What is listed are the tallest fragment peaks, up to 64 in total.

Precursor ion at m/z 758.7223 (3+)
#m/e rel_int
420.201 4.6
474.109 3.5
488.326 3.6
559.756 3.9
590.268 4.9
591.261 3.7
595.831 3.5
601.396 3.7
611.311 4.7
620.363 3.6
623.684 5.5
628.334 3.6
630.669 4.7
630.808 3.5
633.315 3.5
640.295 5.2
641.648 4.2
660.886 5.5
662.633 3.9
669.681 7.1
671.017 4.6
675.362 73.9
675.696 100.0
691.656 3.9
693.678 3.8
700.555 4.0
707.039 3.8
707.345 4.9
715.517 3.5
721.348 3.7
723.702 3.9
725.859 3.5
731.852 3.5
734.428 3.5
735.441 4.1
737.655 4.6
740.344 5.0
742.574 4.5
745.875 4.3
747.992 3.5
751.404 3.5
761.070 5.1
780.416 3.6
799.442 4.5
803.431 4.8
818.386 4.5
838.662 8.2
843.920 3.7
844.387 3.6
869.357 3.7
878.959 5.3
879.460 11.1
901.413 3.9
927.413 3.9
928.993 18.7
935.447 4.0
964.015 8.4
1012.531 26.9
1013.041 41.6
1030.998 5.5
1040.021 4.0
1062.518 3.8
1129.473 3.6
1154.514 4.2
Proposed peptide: SYPAVC[+57.0215]EFLQHNNLLSILR
Certainty: 65%
Peak identities: 675.696 (y17(3+) M+1); 675.362 (y17(3+)); 1013.041 (y17(2+) M+1); 1012.531 (y17(2+)); 879.460 (y14(2+) M+1); 964.015 (y16(2+)); 660.886 (y11(2+)); 878.959 (y14(2+)); 601.396 (y5); 488.326 (y4); 734.428 (y12(2+)); 595.831 (y10-NH3(2+))

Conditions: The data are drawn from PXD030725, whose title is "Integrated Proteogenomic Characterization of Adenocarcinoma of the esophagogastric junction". The sample derives from Homo sapiens. Conditions of this sample: material: esophagogastric junction tissue. The digesting enzyme was trypsin. The spectra were recorded on autoflex.